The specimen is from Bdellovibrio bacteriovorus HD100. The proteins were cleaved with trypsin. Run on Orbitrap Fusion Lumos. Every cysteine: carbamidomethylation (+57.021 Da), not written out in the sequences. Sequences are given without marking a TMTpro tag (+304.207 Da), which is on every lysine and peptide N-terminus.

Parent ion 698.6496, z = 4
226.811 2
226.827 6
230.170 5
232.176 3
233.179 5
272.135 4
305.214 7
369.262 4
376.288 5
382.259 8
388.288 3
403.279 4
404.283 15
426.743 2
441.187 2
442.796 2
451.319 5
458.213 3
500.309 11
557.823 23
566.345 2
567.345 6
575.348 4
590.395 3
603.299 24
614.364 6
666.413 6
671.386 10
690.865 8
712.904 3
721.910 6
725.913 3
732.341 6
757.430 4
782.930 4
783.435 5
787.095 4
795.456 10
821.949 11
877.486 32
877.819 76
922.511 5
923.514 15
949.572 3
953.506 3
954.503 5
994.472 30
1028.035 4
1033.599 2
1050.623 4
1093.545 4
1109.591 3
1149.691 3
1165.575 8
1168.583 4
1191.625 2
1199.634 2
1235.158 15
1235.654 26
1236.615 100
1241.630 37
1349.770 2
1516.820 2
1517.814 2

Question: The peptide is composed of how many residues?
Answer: Number of residues: 17.

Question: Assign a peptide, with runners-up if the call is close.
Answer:
1. KFDDINTAEVTGEGVRK - 99%

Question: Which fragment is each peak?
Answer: 557.823 is b4²⁺; 500.309 is b3²⁺; 821.949 is b9²⁺; 671.386 is b6²⁺; 382.259 is y4²⁺; 305.214 is cleaved tag; 614.364 is b5²⁺; 721.910 is b7²⁺; 954.503 is y15²⁺; 783.435 is y12²⁺+i; 451.319 is y1; 1050.623 is y7; 782.930 is y12²⁺; 757.430 is b8²⁺; 575.348 is y8²⁺; 369.262 is b1²⁺; 1028.035 is y16²⁺; 712.904 is b7-H2O²⁺; 725.913 is y11²⁺; 949.572 is y6; 590.395 is y2-NH3; 1149.691 is y8; 1349.770 is y10; 442.796 is b2²⁺; 1033.599 is y7-NH3; 566.345 is y8-H2O²⁺
Further peaks fit a co-eluting peptide: VYVEGAWNR [z=2] - 567.345 is b2; 603.299 is y5; 666.413 is b3; 732.341 is y6; 795.456 is b4; 923.514 is b6; 994.472 is y8; 1109.591 is b7